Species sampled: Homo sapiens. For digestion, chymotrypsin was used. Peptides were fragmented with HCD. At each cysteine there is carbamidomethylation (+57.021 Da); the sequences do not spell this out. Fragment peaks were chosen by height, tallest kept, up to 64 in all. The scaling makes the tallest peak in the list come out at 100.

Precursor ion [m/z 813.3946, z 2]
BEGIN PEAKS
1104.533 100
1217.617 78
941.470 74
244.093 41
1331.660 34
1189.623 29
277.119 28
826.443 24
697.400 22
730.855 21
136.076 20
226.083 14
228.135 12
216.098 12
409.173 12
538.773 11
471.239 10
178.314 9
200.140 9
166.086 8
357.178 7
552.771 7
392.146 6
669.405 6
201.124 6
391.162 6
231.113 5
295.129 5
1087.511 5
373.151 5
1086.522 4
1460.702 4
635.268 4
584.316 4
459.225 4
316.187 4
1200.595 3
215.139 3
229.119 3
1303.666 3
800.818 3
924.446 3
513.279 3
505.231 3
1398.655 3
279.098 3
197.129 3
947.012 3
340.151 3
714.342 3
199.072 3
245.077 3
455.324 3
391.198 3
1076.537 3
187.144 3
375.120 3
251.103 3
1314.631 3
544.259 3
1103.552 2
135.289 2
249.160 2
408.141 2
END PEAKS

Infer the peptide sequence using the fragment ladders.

The precursor ion (m/z 813.3946, charge 2+) has a neutral mass of 1624.775 Da.

Series: y; read from: C-terminus; start: water plus a proton (19.018):
y1 166.086: +147.068 = F
y2 295.129: +129.043 = E
y3 409.173: +114.044 = N
y 1398.655: +989.482 = a stretch of undetermined residues
Whole peptide (MH+) minus the last y ion: 227.13 = a gap that could be A + R, or L/I + N, or Q + V

The b-ion series, read from the N-terminus, with a start of 1.007 (one proton):
b2 228.135: +227.128 = a gap that could be A + R, or L/I + N, or Q + V
b3 357.178: +129.043 = E
b4 513.279: +156.101 = R
b5 584.316: +71.037 = A
b6 697.400: +113.084 = L/I
b7 826.443: +129.043 = E
b8 941.470: +115.027 = D
b9 1104.533: +163.063 = Y
b10 1217.617: +113.084 = L/I
b11 1331.660: +114.043 = N
b12 1460.702: +129.042 = E
Last b -> MH+ - H2O (whole peptide): 147.07 = F

What the steps support is [227.128]ERALEDYLNEF; they leave the rest open. I and L are not distinguished.

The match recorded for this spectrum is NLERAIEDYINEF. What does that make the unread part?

227.128 = NL (calculated 227.127)
Calculated mass 1624.773 Da; observed 1624.775 Da.

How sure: near certain, 99%
Fragment ions:
- Y immonium, 136.08
- y1, 166.09
- a2, 200.14
- internal NE-CO, 216.10
- internal NE-H2O, 226.08
- b2, 228.14
- internal NE, 244.09
- internal ED, 245.08
- internal DY-CO, 251.10
- y2-H2O, 277.12
- internal DY, 279.10
- y2, 295.13
- b3-NH3, 340.15
- b3, 357.18
- y3-H2O, 391.16
- internal YIN, 391.20
- y3-NH3, 392.15
- internal EDY, 408.14
- y3, 409.17
- b8 2+, 471.24
- y4-NH3, 505.23
- b4, 513.28
- b9-NH3 2+, 544.26
- b9 2+, 552.77
- b5, 584.32
- a6, 669.41
- b6, 697.40
- b12 2+, 730.86
- b7, 826.44
- b8-NH3, 924.45
- b8, 941.47
- a9, 1076.54
- b9-H2O, 1086.52
- b9-NH3, 1087.51
- b9, 1104.53
- a10, 1189.62
- b10-NH3, 1200.60
- b10, 1217.62
- a11, 1303.67
- b11-NH3, 1314.63
- b11, 1331.66
- y11, 1398.66
- b12, 1460.70